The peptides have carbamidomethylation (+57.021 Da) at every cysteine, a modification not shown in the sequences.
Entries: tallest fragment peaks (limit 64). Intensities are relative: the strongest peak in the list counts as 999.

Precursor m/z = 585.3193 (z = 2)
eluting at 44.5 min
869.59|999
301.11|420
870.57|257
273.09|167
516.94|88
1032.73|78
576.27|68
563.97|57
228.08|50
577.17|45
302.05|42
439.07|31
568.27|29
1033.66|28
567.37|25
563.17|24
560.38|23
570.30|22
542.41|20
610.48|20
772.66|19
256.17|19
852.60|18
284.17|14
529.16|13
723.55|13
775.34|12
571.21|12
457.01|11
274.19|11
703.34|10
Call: HYPLVINGEK
Probability: 0.99
Other contenders: n/a
PTMs: none
Calculated mass: 1168.6241 Da
Cleavages seen: 4 of 9
Species: Bacillus subtilis
Observed mass: 1168.624 Da
Interpreted peaks:
mz,ion
273.09,a2
301.11,b2
516.94,y9++
542.41,y5-H2O
560.38,y5
576.27,parent-H2O++
610.48,b5
723.55,b6
869.59,y8
870.57,y8 iso1
1032.73,y9
1033.66,y9 iso1

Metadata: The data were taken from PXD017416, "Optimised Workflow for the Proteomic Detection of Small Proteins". The sample was prepared from Bacillus subtilis subsp. subtilis str. 168. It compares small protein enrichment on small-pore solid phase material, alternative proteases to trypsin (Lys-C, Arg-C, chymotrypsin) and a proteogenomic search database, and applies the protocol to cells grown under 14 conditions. Experimental condition: strain: 168 trp+; material: cells; extract: Lys-C digest; method: LTQ Orbitrap Elite, CID. For digestion, trypsin was used. Fragment ions were generated by CID. The fragment scans are low resolution (about ±0.5 m/z).